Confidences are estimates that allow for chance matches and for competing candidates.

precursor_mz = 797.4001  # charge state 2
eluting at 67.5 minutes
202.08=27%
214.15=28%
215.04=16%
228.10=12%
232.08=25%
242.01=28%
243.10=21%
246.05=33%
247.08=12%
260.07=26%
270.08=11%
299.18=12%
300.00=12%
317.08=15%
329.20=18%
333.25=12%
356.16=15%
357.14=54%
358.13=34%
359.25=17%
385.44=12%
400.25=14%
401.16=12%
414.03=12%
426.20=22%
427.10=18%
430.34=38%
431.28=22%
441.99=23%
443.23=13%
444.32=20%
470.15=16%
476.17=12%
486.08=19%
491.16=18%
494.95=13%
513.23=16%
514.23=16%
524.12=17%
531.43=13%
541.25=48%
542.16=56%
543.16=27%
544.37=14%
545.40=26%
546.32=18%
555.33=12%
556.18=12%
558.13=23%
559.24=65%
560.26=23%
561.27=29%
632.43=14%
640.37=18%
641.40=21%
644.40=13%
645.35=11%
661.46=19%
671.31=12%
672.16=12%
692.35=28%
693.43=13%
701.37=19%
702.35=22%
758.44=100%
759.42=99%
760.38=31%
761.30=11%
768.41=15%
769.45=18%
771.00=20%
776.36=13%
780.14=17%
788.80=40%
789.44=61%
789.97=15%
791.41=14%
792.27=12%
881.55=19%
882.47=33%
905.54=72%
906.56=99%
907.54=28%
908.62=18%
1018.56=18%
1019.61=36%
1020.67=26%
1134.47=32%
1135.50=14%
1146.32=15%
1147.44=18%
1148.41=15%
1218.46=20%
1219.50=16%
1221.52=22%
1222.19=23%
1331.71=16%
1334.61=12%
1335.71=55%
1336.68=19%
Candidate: QMNSDLFGGVDAIVK
Reliability: 99%
PTMs: none
Chemical formula: C69H112N18O23S
Monoisotopic mass: 1592.7868 Da
Bonds covered: 9 of 14
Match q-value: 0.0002
Precursor neutral mass: 1592.786 Da
Specificity: one end was not made by the enzyme
Order not shown by the fragments: Q1-M2, N3-D5, A12-I13, V14-K15
Fragment assignments:
y2-H2O+: 228.10
a2+: 232.08
b2-H2O+: 242.01
y2+: 246.05
b2+: 260.07
b3-H2O+: 356.16
b3-NH3+: 357.14
y4+: 430.34
y5+: 545.40
b5-H2O+: 558.13
b5-NH3+: 559.24
b5-NH3+ isotope: 560.26
y6+: 644.40
b6-H2O+: 671.31
b6-NH3+: 672.16
y7+: 701.37
y8+: 758.44
p-H2O++: 788.80
y9+: 905.54
y10+: 1018.56
b11-NH3+: 1147.44
b11-NH3+ isotope: 1148.41
b12-NH3+: 1218.46
b12-NH3+ isotope: 1219.50
y13+: 1334.61

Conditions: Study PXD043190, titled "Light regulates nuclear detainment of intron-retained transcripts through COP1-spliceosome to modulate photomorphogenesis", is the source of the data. Species: Arabidopsis thaliana. Sample conditions: genotype: DCS6 overexpression (YFP tag); treatment: immunoprecipitation bait DCS6 (YFP tag). Proteins were cut into peptides with trypsin. These are HCD spectra acquired on Orbitrap Fusion. Fragments were measured at unit resolution, so match them within 0.5 m/z.